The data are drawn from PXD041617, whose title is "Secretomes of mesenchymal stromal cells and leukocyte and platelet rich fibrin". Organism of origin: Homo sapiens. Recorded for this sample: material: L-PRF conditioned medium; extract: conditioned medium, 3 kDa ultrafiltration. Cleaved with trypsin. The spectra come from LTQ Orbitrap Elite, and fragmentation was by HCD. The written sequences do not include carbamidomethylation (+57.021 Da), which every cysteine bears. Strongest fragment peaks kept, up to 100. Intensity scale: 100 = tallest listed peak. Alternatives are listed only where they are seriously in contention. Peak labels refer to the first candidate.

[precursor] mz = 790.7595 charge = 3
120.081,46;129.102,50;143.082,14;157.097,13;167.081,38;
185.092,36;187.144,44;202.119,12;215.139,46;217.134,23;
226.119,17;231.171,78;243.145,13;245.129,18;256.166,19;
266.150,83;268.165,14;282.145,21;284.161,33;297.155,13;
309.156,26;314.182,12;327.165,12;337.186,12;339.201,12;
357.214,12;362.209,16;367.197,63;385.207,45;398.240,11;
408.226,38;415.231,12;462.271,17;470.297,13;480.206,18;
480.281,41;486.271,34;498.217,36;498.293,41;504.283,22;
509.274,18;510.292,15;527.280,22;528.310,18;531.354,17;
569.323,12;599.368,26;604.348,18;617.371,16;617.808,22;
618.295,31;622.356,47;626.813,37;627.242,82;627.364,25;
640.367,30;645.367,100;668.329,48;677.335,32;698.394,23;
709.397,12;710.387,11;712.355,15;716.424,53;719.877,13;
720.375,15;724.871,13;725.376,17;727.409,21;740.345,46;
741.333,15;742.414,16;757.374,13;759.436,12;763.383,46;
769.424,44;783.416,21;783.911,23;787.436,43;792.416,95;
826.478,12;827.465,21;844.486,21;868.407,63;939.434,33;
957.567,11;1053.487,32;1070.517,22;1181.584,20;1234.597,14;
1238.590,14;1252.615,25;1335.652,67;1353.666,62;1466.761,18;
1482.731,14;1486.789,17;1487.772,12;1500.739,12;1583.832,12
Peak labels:
120.081,F immonium
143.082,b2
231.171,y2
266.150,internal PSV-H2O
282.145,internal PPS
284.161,internal PSV
309.156,b4-H2O
314.182,internal ANK
327.165,b4
362.209,internal TLF
385.207,internal PSVT
408.226,b5-H2O
415.231,internal NKAT
498.217,internal PPSSE
498.293,internal PSVTL
509.274,b6-H2O
527.280,b6
531.354,y5
622.356,b7-H2O
640.367,b7
716.424,y7
759.436,a8
769.424,b8-H2O
783.416,y15-H2O++
783.911,y15-NH3++
787.436,b8
792.416,y15++
826.478,y8-H2O
827.465,y8-NH3
844.486,y8
957.567,y9
1486.789,y14
1583.832,y15
ID: AAPSVTLFPPSSEELQANKATLV (0.99)
Precursor mass error: +3.7 ppm | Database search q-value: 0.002 | Cleavage: one end was not made by the enzyme | Order taken from the database: P3-S4, V5-T6, P10-E14, A17-N18, K19-T21, L22-V23